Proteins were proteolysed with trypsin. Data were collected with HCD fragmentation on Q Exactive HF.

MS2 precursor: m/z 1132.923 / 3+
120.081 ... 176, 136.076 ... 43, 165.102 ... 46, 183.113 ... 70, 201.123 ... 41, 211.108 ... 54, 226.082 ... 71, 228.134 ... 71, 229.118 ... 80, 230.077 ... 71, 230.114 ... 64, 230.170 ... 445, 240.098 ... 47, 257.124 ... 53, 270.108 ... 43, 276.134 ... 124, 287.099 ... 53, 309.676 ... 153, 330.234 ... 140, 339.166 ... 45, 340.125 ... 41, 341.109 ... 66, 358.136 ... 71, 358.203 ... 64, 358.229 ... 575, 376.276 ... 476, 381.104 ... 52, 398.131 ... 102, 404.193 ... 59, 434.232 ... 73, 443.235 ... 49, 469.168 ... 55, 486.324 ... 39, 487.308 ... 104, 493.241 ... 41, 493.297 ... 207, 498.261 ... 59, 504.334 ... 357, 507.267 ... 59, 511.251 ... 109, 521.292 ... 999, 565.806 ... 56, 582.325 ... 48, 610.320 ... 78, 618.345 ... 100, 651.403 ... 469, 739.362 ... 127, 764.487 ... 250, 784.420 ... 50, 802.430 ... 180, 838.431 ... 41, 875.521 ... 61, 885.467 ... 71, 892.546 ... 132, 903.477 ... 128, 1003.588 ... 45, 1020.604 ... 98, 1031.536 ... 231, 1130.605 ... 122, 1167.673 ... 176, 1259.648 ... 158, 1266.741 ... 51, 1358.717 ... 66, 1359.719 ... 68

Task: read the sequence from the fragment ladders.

Given a precursor m/z of 1132.923 and a charge of 3+, the neutral mass equals 3395.747 Da.

We read the y series from the C-terminus, starting from water plus a proton (19.018):
y1 376.276: +357.258 = K(+229.16)
y2 504.334: +128.058 = Q
y3 651.403: +147.069 = F
y4 764.487: +113.084 = L/I
y5 892.546: +128.059 = Q
y6 1020.604: +128.058 = Q
y7 1167.673: +147.069 = F
y8 1266.741: +99.068 = V
Whole peptide (MH+) minus the last y ion: 2130.01 = an unresolved gap

The b series is read from the N-terminus and starts from a proton (1.007):
b1 358.229: +357.222 = Q with the terminal +229.16
b2 521.292: +163.063 = Y
b3 618.345: +97.053 = P
b5 802.430: +184.085 = a gap that may be P + S (this step gives no order)
b6 903.477: +101.047 = T
b7 1031.536: +128.059 = Q
b8 1130.605: +99.069 = V
b9 1259.648: +129.043 = E
b10 1358.717: +99.069 = V

The complement of y 1266.741 lies 772.30 from b 1358.717: an unresolved gap

Combined: (+229.16)-QYP[184.085 Da]TQVEV[772.30 Da]VFQQLFQK(+229.16). These steps give only the mass of each gap. L stands for leucine or isoleucine, which have the same mass.

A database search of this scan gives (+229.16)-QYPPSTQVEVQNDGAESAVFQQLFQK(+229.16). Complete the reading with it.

184.085 = PS (calculated 184.085)
772.30 = QNDGAESA (calculated 772.299)
Peptide mass: 3395.740 Da (calculated).

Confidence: secure, 99%
Annotation:
521.292 → b2
358.229 → b1
376.276 → y1
651.403 → y3
230.170 → intact tag
504.334 → y2
764.487 → y4
1031.536 → b7
493.297 → a2
802.430 → b5
1167.673 → y7
120.081 → imm(F)
1259.648 → b9
330.234 → a1
892.546 → y5
903.477 → b6
276.134 → int(FQ)
1130.605 → b8
511.251 → int(PPSTQ)
487.308 → y2-17
618.345 → b3
1020.604 → y6
229.118 → int(VE)
610.320 → int(PPSTQV)
358.136 → int(QND)
885.467 → b6-18
230.077 → int(ND)
228.134 → int(QV)
1359.719 → b10 M+1
1358.717 → b10
230.114 → int(TQ)
875.521 → y5-17
404.193 → int(FQQ)
211.108 → int(VE-18)
257.124 → int(QQ)
287.099 → int(NDG)
1266.741 → y8
784.420 → b5-18
136.076 → imm(Y)
201.123 → int(VE-28)
486.324 → y2-18